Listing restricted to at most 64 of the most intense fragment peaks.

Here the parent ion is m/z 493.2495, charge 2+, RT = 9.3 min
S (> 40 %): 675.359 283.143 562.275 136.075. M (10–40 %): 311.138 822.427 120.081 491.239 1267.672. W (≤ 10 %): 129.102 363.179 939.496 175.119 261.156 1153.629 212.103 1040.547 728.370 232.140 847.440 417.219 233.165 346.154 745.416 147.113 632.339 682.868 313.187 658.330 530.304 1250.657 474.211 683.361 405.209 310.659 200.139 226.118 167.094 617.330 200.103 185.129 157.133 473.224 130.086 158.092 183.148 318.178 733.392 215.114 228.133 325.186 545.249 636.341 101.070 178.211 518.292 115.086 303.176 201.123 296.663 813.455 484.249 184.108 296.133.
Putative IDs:
- YFLAQMGR (high)
Modified residues: none | Chemical formula: C45H68N12O11S | Intensity explained: 77% | Bonds covered: 7 of 7 | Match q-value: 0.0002 | Neutral mass: 984.484 Da | Order not fixed by the main ion series: none
Peaks accounted for: 675.36 y6, 283.14 a2, 562.28 y5, 136.08 Y immonium, 311.14 b2, 822.43 y7, 120.08 F immonium, 491.24 y4, 363.18 y3, 175.12 y1, 232.14 y2, 346.15 y3-NH3, 313.19 internal LAQ, 658.33 y6-NH3, 474.21 y4-NH3, 200.10 internal AQ, 185.13 internal LA, 157.13 internal LA-CO, 473.22 y4-H2O, 158.09 y1-NH3, 215.11 y2-NH3, 545.25 y5-NH3, 101.07 Q immonium

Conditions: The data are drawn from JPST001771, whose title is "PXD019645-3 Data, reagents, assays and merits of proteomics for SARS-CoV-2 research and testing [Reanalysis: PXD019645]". The sample: material: cells. The protease here was trypsin. Note that the instrument was Orbitrap Fusion Lumos.